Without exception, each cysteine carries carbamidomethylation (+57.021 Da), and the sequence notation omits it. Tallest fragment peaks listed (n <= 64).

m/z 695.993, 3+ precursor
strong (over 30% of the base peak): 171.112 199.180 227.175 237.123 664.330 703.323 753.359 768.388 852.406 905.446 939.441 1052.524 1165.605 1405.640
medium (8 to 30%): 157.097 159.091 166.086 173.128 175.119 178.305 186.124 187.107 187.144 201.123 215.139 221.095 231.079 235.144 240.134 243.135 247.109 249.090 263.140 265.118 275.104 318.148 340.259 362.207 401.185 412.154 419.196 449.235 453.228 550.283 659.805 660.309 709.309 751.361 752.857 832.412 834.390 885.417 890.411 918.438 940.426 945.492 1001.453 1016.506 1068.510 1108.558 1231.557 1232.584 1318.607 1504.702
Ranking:
1. AVM[+15.9949]TYVSSYYHAFTSSQK 0.99
Elemental formula: C94H136N22O30S | Backbone bonds with an ion: 12 of 17 | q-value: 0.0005 | Precursor neutral mass: 2084.957 Da | Order not fixed by the main ion series: A1-V2, S8-Y9, A12-F13, S16-K18
Peak labels:
b2: 171.11
b3: 318.15
y3: 362.21
b4-H2O: 401.19
int. M[+15.9949]TY: 412.15
b4: 419.20
y4: 449.24
y8++: 453.23
y5: 550.28
y12++: 703.32
y7-NH3: 751.36
y13++: 752.86
y13++ M+1: 753.36
y7: 768.39
y14++: 834.39
y8: 905.45
y9: 1068.51
y11: 1318.61
y12: 1405.64
y13: 1504.70

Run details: Experimental condition: organism: Meandrina meandrites; material: coral nubbin (tissue with skeleton). Protease for the digest: trypsin. Mass spectrometer used: Orbitrap Fusion Lumos.